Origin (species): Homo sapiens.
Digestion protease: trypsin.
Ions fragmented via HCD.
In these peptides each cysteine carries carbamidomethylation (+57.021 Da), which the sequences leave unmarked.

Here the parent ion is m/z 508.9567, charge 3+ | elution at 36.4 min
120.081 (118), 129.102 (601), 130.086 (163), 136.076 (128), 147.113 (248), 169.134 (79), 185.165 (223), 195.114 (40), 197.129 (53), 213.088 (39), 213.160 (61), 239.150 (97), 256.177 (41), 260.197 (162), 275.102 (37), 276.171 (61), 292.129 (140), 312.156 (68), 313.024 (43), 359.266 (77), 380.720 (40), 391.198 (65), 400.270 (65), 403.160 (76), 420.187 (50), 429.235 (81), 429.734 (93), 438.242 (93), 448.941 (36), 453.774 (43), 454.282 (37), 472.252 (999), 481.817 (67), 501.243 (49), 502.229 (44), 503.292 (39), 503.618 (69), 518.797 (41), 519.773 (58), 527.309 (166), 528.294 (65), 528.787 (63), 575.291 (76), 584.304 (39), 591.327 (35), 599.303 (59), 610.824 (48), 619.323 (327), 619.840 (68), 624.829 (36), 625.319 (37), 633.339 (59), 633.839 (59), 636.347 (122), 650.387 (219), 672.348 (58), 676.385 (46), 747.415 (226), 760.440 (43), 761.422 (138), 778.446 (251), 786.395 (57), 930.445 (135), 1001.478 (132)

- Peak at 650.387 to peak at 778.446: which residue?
  The step is 128.059; glutamine (Q) has residue mass 128.059 and matches it.

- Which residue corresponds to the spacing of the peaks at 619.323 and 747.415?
  It works out to 128.092, which fits lysine (K) (residue mass 128.095).

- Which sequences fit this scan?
  1. VRTDFKQYQVLK (0.99)

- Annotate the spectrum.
  120.081 b2-NH3²⁺; 129.102 y1-H2O; 130.086 y1-NH3; 136.076 Imm-Y; 147.113 y1; 185.165 int(VL-CO); 213.160 int(VL); 239.150 b2-NH3; 256.177 b2; 260.197 y2; 276.171 int(FK); 292.129 int(QY); 359.266 y3; 391.198 int(DFK); 420.187 int(QYQ); 429.235 b7-H2O²⁺; 438.242 b7²⁺; 453.774 y7²⁺; 472.252 b4; 518.797 y8-NH3²⁺; 519.773 b8²⁺; 527.309 y8²⁺; 575.291 b9-NH3²⁺; 591.327 a5; 619.323 b5; 624.829 b10-NH3²⁺; 633.339 b10²⁺; 633.839 b10²⁺+i; 650.387 y5; 747.415 b6; 761.422 y6-NH3; 778.446 y6

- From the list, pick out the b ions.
  b2, b4, b5, b6, b7, b8 and b10.

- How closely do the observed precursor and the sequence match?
  The theoretical value, m/z 508.9559, yields a relative error of +1.5 ppm.